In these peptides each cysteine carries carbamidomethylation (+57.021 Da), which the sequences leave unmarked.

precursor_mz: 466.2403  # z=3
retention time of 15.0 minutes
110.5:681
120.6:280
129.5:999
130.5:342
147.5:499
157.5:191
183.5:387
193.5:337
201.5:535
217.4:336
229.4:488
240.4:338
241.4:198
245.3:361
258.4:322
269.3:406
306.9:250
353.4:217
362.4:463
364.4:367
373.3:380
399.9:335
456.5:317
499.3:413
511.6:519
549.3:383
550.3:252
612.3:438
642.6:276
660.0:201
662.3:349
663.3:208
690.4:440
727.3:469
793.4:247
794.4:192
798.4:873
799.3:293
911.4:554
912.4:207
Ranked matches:
1. LDEQLADLHSQK (0.99)
Modifications: none | Error: -0.2 ppm | Share of listed intensity explained: 34% | Bond coverage: 7 of 11 | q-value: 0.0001 | Observed mass: 1395.699 Da | Order not fixed by the main ion series: D2-Q4, S10-K12
Peak annotations: 362.4 y3 | 499.3 y4 | 612.3 y5 | 306.9 y5 2+ | 727.3 y6 | 364.4 y6 2+ | 798.4 y7 | 399.9 y7 2+ | 911.4 y8 | 456.5 y8 2+ | 642.6 y11 2+ | 799.3 y7 M+1 | 912.4 y8 M+1

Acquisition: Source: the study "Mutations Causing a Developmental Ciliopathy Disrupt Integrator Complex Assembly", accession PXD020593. The study covers Drosophila melanogaster and Homo sapiens. Sample conditions: strain: S2. The protease used was trypsin. Run on Orbitrap Fusion. The fragment scans are low resolution (about ±0.5 m/z).